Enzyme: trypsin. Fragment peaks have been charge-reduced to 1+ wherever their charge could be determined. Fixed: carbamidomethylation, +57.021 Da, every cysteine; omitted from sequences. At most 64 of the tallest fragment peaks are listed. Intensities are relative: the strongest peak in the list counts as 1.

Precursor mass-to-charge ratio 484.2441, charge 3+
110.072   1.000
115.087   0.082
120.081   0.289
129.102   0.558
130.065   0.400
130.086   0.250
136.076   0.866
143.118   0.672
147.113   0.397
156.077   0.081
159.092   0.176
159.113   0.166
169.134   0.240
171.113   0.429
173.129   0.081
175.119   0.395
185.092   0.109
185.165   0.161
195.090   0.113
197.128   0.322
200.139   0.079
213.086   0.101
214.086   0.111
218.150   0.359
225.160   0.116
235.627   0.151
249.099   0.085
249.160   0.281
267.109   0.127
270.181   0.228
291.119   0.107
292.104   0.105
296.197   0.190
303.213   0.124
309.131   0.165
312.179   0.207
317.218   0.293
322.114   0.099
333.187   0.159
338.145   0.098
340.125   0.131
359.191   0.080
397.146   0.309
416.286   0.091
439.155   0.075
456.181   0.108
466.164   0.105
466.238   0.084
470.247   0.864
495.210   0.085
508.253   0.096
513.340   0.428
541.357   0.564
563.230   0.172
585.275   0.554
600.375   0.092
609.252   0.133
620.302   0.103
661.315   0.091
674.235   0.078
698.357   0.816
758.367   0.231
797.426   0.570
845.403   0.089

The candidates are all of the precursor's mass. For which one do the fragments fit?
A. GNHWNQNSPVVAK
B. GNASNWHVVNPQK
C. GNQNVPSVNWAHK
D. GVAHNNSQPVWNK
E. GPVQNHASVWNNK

A, GNHWNQNSPVVAK.

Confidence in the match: 0.99
Fragment matches: 110.072: immonium H | 129.102: y1-H2O | 130.086: y1-NH3 | 147.113: y1 | 159.092: immonium W | 159.113: y3++ | 200.139: y2-H2O | 218.150: y2 | 270.181: internal VVA | 291.119: b3-H2O | 292.104: b3-NH3 | 296.197: internal PVV | 309.131: b3 | 317.218: y3 | 416.286: y4 | 470.247: y9-NH3++ | 495.210: b4 | 513.340: y5 | 600.375: y6 | 609.252: b5